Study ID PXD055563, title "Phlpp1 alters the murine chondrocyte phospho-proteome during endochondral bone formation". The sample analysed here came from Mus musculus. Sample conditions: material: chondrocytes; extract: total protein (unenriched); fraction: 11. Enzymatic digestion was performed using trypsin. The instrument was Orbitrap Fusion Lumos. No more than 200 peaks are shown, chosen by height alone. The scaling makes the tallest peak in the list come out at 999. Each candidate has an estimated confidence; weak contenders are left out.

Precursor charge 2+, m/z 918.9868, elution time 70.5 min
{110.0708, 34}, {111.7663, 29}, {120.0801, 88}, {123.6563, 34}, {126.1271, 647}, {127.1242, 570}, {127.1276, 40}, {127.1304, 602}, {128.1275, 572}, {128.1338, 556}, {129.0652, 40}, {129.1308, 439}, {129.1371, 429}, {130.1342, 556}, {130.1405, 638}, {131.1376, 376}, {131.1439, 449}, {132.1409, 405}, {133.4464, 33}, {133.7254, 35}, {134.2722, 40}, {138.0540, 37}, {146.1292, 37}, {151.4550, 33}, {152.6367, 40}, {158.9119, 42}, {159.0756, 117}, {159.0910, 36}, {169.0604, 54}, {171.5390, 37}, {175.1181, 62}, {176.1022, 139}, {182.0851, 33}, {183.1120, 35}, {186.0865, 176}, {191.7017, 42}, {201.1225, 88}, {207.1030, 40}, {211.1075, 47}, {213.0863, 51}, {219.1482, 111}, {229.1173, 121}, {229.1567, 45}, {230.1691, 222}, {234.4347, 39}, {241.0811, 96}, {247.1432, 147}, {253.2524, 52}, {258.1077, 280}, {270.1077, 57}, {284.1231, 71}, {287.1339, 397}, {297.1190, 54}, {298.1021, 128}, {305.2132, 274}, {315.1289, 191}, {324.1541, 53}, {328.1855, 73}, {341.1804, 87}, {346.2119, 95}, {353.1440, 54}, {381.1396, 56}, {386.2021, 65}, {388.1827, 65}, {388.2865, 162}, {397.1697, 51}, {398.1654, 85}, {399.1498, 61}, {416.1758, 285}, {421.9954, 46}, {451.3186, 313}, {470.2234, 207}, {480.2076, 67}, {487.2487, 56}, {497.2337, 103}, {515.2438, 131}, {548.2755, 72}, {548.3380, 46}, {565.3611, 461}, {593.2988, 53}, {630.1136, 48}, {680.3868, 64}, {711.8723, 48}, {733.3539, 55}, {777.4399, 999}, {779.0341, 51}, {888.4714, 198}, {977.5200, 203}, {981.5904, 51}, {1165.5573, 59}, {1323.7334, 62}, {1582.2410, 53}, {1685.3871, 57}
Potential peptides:
- TGQEVVFVAEPDNK(+304.21) 0.99
Mods: a TMTpro tag on K14
Calculated mass: 1835.9590 Da
Backbone bonds with an ion: 9 of 13
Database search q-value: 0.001
Protein's organism: Mus musculus
Neutral mass: 1835.959 Da
Order not shown by the fragments: T1-G2, V6-V8, A9-E10
Peak annotations: [(777.4399, "y4"), (126.1271, "tag reporter"), (130.1405, "tag reporter"), (127.1304, "tag reporter"), (128.1275, "tag reporter"), (127.1242, "tag reporter"), (130.1342, "tag reporter"), (128.1338, "tag reporter"), (565.3611, "y2"), (131.1439, "tag reporter"), (129.1308, "tag reporter"), (129.1371, "tag reporter"), (132.1409, "tag reporter"), (287.1339, "b3"), (131.1376, "tag reporter"), (451.3186, "y1"), (416.1758, "b4"), (258.1077, "internal QE"), (305.2132, "whole tag"), (977.5200, "y6"), (888.4714, "y5-H2O"), (315.1289, "internal GQE"), (186.0865, "internal GQ"), (247.1432, "internal VF"), (515.2438, "b5"), (229.1173, "internal EV"), (159.0756, "b2"), (219.1482, "internal VF-CO"), (497.2337, "b5-H2O"), (346.2119, "internal VVF"), (120.0801, "imm. F"), (201.1225, "internal EV-CO"), (398.1654, "b4-H2O"), (328.1855, "internal EVV"), (388.1827, "a4"), (680.3868, "y3"), (399.1498, "b4-NH3"), (270.1077, "b3-NH3"), (487.2487, "a5"), (297.1190, "internal GQE-H2O"), (213.0863, "internal PD"), (211.1075, "internal EV-H2O"), (548.3380, "y2-NH3"), (127.1276, "tag reporter")]